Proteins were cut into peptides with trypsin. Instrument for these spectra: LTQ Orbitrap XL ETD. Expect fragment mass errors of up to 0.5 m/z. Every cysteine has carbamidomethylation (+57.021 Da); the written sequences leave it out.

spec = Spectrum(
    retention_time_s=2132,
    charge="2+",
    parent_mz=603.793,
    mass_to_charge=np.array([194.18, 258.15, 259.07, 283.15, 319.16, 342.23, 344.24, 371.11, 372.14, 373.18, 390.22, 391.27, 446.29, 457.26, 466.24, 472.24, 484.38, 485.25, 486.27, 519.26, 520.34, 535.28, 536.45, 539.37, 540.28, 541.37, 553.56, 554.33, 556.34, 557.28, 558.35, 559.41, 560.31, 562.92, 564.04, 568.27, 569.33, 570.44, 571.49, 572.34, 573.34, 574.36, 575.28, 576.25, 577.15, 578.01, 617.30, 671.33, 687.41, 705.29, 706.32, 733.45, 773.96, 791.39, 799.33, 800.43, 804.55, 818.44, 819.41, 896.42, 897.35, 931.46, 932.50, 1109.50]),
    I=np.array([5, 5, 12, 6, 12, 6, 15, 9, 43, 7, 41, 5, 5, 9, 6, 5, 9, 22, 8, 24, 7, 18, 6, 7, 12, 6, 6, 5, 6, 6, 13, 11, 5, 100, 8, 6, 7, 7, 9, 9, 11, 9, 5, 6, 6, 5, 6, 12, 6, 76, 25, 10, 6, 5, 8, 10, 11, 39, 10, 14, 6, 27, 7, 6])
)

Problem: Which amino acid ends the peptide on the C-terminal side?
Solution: Residue: arginine (R).

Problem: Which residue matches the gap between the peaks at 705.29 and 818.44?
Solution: Gap: 113.15 | Match: leucine or isoleucine (L/I) | Residue mass: 113.08

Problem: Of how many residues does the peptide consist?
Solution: 11 amino acid residues.

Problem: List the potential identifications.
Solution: QM(ox)ILDAEASGR [0.99]

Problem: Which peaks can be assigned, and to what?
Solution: 319.16: y3+; 390.22: y4+; 519.26: y5+; 705.29: y7+; 818.44: y8+; 931.46: y9+; 466.24: y9++; 617.30: b5+; 572.34: y6-H2O+; 573.34: y6-NH3+; 687.41: y7-H2O+; 344.24: y7-H2O++; 457.26: y9-H2O++; 258.15: b2-H2O+; 259.07: b2-NH3+; 371.11: b3-H2O+; 372.14: b3-NH3+; 484.38: b4-H2O+; 485.25: b4-NH3+; 671.33: b6-NH3+; 799.33: b7-H2O+; 800.43: y8-H2O+ or b7-NH3+; 391.27: y4+ isotope; 486.27: b4-NH3+ isotope; 520.34: y5+ isotope; 706.32: y7+ isotope; 819.41: y8+ isotope; 932.50: y9+ isotope